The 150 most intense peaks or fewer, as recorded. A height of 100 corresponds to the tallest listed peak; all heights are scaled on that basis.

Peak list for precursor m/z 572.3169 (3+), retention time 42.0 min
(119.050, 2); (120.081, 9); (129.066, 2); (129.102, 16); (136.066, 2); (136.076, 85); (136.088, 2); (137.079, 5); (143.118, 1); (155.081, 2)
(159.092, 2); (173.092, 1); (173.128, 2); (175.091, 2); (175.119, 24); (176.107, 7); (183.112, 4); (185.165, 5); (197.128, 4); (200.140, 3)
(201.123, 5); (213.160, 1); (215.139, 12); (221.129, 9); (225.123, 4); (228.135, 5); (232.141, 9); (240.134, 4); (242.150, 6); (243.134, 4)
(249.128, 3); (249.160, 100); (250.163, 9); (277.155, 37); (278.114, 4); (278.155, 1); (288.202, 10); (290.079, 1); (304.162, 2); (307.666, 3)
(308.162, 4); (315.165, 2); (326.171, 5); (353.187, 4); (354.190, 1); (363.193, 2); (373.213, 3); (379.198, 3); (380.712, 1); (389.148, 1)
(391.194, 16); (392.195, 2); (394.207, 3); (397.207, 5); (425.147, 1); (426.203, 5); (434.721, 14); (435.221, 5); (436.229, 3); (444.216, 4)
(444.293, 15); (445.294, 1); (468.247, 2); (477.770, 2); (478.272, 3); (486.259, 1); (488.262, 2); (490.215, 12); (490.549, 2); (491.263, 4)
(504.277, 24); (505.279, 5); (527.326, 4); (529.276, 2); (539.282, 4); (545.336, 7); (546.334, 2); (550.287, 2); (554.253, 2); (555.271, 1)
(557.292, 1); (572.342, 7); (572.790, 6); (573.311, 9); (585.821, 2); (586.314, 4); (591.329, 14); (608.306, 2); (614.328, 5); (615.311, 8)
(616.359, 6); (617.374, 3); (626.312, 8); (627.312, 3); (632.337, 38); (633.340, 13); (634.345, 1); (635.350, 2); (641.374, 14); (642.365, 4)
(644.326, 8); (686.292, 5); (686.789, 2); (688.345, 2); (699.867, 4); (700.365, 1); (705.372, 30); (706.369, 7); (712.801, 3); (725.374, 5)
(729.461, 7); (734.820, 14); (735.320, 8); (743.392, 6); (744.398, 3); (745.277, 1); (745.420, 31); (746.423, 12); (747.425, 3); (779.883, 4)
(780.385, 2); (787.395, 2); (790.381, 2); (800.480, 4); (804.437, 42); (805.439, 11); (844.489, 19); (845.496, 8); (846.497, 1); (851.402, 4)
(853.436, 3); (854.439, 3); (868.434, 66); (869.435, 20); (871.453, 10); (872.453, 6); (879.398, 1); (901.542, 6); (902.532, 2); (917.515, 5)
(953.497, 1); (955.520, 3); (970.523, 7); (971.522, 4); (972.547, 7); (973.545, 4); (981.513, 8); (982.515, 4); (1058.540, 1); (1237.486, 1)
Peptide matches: {"EKADLSVQVIQLSER": "99%"}
PTMs: none | Molecular formula: C73H127N21O26 | Calculated mass: 1713.9261 Da | Mass error: +1.6 ppm | Matched intensity: 28% | Cleavages seen: 10 of 14 | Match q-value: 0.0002 | Protein match: Paramyosin (PSYICH_LOCUS13448, A0A9P0GES1) | Protein positions: 63-77 | Taxon: Psylliodes chrysocephalus | Measured neutral mass: 1713.929 Da
Peak assignments:
mz,ion
175.119,y1
304.162,y2
391.194,y3
504.277,y4
632.337,y5
745.420,y6
373.213,y6^2
844.489,y7
972.547,y8
557.292,b5
644.326,b6
743.392,b7
871.453,b8
436.229,b8^2
970.523,b9
614.328,y5-H2O
615.311,y5-NH3
307.666,y5-H2O^2
308.162,y5-NH3^2
955.520,y8-NH3
477.770,y8-H2O^2
240.134,b2-H2O
426.203,b4-H2O
539.282,b5-H2O
626.312,b6-H2O
363.193,b7-H2O^2
853.436,b8-H2O
953.497,b9-NH3
315.165,int. KAD
392.195,y3+i
505.279,y4+i
627.312,b6-H2O+i
633.340,y5+i
634.345,y5+2i
744.398,b7+i
746.423,y6+i
747.425,y6+2i
845.496,y7+i
846.497,y7+2i
854.439,b8-H2O+i
872.453,b8+i
971.522,b9+i
973.545,y8+i

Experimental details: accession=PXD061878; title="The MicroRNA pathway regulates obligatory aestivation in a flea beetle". Organism: Psylliodes chrysocephalus. Experimental condition: material: whole body, adult females (pool of 4). The proteins were cleaved with trypsin. Mass spectrometer Q Exactive, fragmentation HCD.